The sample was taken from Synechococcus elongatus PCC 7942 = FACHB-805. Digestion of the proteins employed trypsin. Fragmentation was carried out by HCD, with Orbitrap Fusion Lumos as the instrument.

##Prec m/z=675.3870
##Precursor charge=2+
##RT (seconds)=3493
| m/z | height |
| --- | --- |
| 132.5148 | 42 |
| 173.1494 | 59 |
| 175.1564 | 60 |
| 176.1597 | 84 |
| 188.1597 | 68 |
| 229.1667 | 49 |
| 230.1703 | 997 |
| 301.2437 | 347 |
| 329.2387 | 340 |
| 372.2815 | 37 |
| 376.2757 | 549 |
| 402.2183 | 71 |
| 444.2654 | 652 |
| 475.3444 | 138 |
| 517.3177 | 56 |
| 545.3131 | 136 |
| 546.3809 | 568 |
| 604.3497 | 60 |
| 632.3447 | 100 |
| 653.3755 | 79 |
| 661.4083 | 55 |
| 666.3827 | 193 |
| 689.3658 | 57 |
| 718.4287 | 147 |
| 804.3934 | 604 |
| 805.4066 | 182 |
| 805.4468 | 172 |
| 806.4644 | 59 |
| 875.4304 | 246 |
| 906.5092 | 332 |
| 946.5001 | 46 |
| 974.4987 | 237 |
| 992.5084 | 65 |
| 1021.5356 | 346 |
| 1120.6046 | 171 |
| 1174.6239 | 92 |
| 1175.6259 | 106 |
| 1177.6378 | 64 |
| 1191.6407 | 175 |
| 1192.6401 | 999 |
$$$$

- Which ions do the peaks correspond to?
  376.2757 y1 +K[TMT6plex]; 475.3444 y2 +V; 546.3809 y3 +A; 661.4083 y4 +N[Deamidated]; 718.4287 y5 +G; 906.5092 y7 +TS; 1021.5356 y8 +D; 329.2387 b1 +[TMT6plex]-V; 444.2654 b2 +D; 545.3131 b3 +T; 632.3447 b4 +S; 689.3658 b5 +G; 804.3934 b6 +N[Deamidated]; 875.4304 b7 +A; 974.4987 b8 +V; 301.2437 a1; 517.3177 a3; 604.3497 a4; 946.5001 a8; 666.3827 precursor-18^2; 230.1703 cleaved tag; 805.4066 b6 13C

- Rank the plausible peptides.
  [TMT6plex]-VDTSGN[Deamidated]AVK[TMT6plex]
How sure: secure